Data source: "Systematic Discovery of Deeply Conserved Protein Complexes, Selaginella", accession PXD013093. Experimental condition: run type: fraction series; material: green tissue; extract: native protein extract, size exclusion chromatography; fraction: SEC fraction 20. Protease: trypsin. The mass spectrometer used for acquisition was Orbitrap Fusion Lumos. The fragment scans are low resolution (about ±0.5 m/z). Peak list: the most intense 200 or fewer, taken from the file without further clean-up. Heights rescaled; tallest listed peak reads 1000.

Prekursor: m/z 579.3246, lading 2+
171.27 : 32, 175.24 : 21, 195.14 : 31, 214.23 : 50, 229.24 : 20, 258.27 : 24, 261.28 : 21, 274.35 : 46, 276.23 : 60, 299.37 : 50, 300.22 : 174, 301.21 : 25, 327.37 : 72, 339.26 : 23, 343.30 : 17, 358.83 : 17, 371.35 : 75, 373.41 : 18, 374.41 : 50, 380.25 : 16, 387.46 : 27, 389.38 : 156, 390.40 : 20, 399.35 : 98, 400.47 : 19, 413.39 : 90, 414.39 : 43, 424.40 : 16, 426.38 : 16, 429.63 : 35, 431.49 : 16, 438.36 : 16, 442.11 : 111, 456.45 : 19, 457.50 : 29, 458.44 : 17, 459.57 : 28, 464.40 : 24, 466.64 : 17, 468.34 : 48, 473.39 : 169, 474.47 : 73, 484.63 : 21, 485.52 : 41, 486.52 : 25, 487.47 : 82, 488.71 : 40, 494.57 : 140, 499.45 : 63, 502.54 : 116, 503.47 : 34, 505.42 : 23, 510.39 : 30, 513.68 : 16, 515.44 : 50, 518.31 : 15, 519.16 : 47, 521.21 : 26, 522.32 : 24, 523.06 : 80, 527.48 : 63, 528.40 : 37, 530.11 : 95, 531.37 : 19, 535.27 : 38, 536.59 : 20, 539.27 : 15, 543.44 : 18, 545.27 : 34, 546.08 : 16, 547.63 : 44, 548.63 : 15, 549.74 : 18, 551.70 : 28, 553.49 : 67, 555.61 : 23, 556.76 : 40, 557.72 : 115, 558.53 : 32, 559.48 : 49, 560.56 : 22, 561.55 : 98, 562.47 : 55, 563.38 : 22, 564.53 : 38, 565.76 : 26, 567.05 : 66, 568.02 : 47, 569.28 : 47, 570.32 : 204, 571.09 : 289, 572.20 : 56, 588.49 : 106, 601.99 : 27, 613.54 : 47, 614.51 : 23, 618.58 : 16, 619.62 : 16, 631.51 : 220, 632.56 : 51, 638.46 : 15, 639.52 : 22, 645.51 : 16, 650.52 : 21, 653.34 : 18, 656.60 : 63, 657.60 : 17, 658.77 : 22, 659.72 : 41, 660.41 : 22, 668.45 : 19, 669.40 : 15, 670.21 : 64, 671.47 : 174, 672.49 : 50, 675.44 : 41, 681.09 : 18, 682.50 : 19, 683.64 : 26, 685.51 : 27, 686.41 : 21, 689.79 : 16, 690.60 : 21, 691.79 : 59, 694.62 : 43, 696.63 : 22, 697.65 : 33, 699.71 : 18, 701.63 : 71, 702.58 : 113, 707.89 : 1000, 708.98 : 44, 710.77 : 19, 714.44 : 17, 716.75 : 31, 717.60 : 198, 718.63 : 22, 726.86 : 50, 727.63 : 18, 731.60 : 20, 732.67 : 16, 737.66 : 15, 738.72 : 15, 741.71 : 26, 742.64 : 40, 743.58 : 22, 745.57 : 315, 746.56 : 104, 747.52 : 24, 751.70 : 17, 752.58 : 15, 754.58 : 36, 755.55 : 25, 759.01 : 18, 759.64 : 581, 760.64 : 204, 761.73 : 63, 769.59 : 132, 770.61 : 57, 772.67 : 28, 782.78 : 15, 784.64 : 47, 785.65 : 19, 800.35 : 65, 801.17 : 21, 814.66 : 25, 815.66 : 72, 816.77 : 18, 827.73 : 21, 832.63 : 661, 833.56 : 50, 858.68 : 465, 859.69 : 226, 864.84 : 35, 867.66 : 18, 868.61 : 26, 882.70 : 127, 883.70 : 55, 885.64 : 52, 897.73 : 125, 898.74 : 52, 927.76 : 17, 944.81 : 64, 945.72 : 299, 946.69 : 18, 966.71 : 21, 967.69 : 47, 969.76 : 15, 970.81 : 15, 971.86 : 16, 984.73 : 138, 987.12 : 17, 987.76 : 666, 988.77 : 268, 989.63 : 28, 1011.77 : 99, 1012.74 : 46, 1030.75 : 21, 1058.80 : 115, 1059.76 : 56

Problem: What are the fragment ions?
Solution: 171.27 b_2, 258.27 y_2-H2O, 276.23 y_2, 300.22 b_3, 389.38 y_3, 390.40 y_3 13C, 399.35 b_4, 400.47 b_4 13C, 494.57 y_8 2+, 502.54 y_4, 503.47 y_4 13C, 510.39 b_5-NH3, 527.48 b_5, 530.11 y_9 2+, 570.32 precursor-H2O 2+, 613.54 y_5-H2O, 631.51 y_5, 632.56 y_5 13C, 639.52 b_6-NH3, 759.64 y_6, 760.64 y_6 13C, 769.59 b_7, 770.61 b_7 13C, 858.68 y_7, 859.69 y_7 13C, 882.70 b_8, 883.70 b_8 13C, 987.76 y_8, 988.77 y_8 13C, 1011.77 b_9, 1012.74 b_9 13C, 1058.80 y_9, 1059.76 y_9 13C

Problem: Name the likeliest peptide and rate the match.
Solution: VAEVQEIIEK
Posterior probability: 0.99

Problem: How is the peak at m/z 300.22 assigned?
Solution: What appears at m/z 300.22 is b_3, namely the first 3 residues (VAE), charge 1+.

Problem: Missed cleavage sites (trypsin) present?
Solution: None present.

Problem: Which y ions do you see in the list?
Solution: y2, y3, y4, y5, y6, y7, y8 and y9.

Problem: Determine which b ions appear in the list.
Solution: b2, b3, b4, b5, b7, b8 and b9.